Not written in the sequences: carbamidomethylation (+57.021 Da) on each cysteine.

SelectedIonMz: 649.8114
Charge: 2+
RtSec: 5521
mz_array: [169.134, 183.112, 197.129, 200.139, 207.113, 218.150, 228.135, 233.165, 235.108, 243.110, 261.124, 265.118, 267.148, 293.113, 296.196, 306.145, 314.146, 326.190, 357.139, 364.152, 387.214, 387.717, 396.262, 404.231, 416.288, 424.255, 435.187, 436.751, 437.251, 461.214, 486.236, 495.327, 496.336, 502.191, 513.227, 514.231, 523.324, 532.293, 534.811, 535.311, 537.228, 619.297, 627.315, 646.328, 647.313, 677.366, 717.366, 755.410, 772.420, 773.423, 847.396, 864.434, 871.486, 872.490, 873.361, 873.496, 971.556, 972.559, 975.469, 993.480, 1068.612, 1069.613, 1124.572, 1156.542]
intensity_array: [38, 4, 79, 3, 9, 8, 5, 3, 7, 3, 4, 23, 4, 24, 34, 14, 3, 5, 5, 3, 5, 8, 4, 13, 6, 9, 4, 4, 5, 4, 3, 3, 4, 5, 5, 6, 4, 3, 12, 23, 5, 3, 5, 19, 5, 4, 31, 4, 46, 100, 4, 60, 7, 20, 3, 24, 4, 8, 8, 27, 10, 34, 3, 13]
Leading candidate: AAYEFANQWAK
Estimated probability: 99%
Modified residues: none
Theoretical neutral mass: 1297.6091 Da
Backbone bonds with an ion: 8 of 10
Protein's organism: Aquifex aeolicus
Order not fixed by the main ion series: A10-K11
Peak identities:
218.15 → y2+
404.23 → y3+
532.29 → y4+
646.33 → y5+
717.37 → y6+
864.43 → y7+
993.48 → y8+
1156.54 → y9+
306.15 → b3+
435.19 → b4+
200.14 → y2-H2O+
975.47 → y8-H2O+
314.15 → internal ANQ
364.15 → internal AYE
461.21 → internal FANQ

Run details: The sample material stems from Aquifex aeolicus. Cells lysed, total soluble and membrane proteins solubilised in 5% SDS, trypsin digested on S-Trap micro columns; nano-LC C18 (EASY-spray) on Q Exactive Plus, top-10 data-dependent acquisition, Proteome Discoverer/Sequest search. Sample conditions: strain: VF5; material: cells; medium: SME mineral medium with H2/CO2 and thiosulfate; time: late exponential phase; extract: soluble fraction. Digestion of the proteins employed trypsin. Tandem mass spectra were obtained by HCD.